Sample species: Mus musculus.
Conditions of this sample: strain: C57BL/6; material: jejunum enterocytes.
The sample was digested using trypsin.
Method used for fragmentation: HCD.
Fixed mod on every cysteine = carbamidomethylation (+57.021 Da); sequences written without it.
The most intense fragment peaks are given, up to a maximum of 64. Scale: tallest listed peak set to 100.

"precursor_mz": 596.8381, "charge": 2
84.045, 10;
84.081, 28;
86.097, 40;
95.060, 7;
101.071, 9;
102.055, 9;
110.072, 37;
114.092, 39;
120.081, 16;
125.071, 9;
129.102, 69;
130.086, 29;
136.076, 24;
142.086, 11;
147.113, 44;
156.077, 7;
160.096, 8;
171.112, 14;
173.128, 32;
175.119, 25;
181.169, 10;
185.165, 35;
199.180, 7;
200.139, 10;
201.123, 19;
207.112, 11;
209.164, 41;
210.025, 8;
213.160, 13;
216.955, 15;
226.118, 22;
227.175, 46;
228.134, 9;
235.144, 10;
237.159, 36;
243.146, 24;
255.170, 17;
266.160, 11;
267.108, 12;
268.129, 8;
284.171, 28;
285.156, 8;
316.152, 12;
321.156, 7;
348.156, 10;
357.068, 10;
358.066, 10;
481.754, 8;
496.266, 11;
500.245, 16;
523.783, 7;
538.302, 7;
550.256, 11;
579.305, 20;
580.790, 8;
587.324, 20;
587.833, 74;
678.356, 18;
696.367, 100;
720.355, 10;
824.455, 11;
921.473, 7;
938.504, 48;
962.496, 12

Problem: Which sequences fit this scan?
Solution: [Acetyl]-VINKPVSEHK
Estimated probability: 85%
Close rivals: none of these (prob. 15%)

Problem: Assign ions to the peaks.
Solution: imm. E-H2O at 84.045 | imm. K-NH3 at 84.081 | imm. L/I at 86.097 | imm. E at 102.055 | imm. H at 110.072 | a1 at 114.092 | y1-H2O at 129.102 | y1-NH3 at 130.086 | b1 at 142.086 | y1 at 147.113 | int. IN-CO at 200.139 | a2 at 227.175 | int. IN at 228.134 | b2-H2O at 237.159 | int. NK at 243.146 | b2 at 255.170 | y2-H2O at 266.160 | int. EH at 267.108 | y2 at 284.171 | int. VSE at 316.152 | y4 at 500.245 | b9 2+ at 523.783 | parent-H2O 2+ at 587.833 | y6-H2O at 678.356 | y6 at 696.367 | y7 at 824.455 | y8-NH3 at 921.473 | y8 at 938.504

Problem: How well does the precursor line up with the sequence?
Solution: That is an error of +0.4 ppm, since the calculated m/z is 596.8379.

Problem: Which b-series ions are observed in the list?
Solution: b1, b2 and b9.

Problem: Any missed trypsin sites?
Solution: No, none.

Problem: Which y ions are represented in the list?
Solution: y1, y2, y4, y6, y7 and y8.